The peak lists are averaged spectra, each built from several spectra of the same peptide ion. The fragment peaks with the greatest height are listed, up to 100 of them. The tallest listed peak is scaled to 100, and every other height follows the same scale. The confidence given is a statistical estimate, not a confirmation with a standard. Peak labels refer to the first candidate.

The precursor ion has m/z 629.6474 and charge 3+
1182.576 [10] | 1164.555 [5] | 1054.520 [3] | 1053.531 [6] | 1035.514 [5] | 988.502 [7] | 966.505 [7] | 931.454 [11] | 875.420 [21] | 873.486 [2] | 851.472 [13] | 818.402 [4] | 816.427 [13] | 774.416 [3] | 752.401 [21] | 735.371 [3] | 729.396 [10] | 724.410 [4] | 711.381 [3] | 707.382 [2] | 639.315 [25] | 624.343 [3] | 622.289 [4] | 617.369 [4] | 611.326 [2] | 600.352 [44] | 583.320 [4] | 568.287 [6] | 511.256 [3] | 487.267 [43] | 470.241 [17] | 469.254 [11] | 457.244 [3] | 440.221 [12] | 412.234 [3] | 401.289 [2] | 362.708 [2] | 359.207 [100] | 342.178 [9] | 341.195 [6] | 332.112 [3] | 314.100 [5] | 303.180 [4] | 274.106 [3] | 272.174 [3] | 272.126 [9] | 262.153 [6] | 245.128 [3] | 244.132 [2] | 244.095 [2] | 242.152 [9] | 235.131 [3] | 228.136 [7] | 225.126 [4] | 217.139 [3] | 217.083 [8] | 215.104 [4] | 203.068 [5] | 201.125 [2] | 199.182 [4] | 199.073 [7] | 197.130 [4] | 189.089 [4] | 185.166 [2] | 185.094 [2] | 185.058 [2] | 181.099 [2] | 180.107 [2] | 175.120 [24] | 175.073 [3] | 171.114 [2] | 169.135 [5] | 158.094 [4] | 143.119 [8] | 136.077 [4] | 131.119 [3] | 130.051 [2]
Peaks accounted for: 359.207: y(3), 600.352: y(5), 487.267: y(4), 175.120: y(1), 470.241: y(4)-NH3, 816.427: y(7), 931.454: y(8), 469.254: y(4)-H2O, 729.396: y(6), 242.152: internal-LQ, 342.178: y(3)-NH3, 217.083: internal-SE, 199.073: internal-SE-H2O, 341.195: y(3)-H2O, 262.153: y(2), 314.100: internal-DSE-H2O, 203.068: internal-DS, 158.094: y(1)-NH3, 189.089: internal-SE-CO, 583.320: y(5)-NH3, 215.104: internal-VD, 235.131: y(4)-H2O++, 711.381: y(6)-H2O, 332.112: internal-DSE, 245.128: y(2)-NH3, 175.073: internal-DS-CO, 185.058: internal-DS-H2O, 244.095: b(3), 180.107: y(3)++, 185.094: internal-PS
Peptide: GADLM(+57.02)QALVDSELQPSR (confidence 0.70); or (+57.02)-GADLMQALVDSELQPSR (confidence 0.25)
Too few site-determining ions to place the modification firmly.
From protein: Tyrosine--tRNA ligase (tyrS, P0AGJ9)
Location: 356-372
Taxon: Escherichia coli

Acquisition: Taxonomy: Escherichia coli. The spectra were recorded with HCD fragmentation.